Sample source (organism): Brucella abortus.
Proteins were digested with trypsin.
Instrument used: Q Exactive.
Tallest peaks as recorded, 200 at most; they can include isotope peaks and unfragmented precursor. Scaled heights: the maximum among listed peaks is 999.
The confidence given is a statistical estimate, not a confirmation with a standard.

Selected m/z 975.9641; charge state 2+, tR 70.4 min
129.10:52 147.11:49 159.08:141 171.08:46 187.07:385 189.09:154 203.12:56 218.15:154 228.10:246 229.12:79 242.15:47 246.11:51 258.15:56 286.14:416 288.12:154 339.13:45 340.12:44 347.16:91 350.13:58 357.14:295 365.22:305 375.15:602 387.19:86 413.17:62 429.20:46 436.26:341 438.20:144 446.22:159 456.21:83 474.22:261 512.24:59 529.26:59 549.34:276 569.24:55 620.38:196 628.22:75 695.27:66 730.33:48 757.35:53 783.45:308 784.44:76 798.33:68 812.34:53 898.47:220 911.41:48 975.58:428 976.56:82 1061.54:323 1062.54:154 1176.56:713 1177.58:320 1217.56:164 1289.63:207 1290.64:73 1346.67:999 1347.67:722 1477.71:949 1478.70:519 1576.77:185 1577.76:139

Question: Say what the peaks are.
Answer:
1346.67  y12
1477.71  y13
1347.67  y12 13C
1176.56  y10
375.15  b4
286.14  int GEV
187.07  int GE
436.26  y4
1061.54  y9
783.45  y7
365.22  y3
357.14  b4-H2O
549.34  y5
474.22  b5
228.10  b3-H2O
898.47  y8
1289.63  y11
620.38  y6
1576.77  y14
446.22  a5
189.09  b2
288.12  int TGE
218.15  y2
1062.54  y9 13C
159.08  int TG
1577.76  y14 13C
347.16  a4
387.19  int TGEV
456.21  b5-H2O
229.12  int EV
1290.64  y11 13C
350.13  int DYA
757.35  b8-H2O
129.10  y1-H2O
246.11  b3
147.11  y1
171.08  b2-H2O

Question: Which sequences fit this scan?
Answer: STGEVMGLDYDYALAFAK (confidence 99%)

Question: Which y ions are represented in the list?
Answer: y1, y2, y3, y4, y5, y6, y7, y8, y9, y10, y11, y12, y13 and y14.

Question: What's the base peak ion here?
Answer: Peak at m/z 1346.67, assigned y12: the last 12 residues (GLDYDYALAFAK), charge 1+.

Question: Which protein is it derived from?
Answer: Carbamoyl phosphate synthase large chain (carB, Q57C24), residues 1002 to 1019.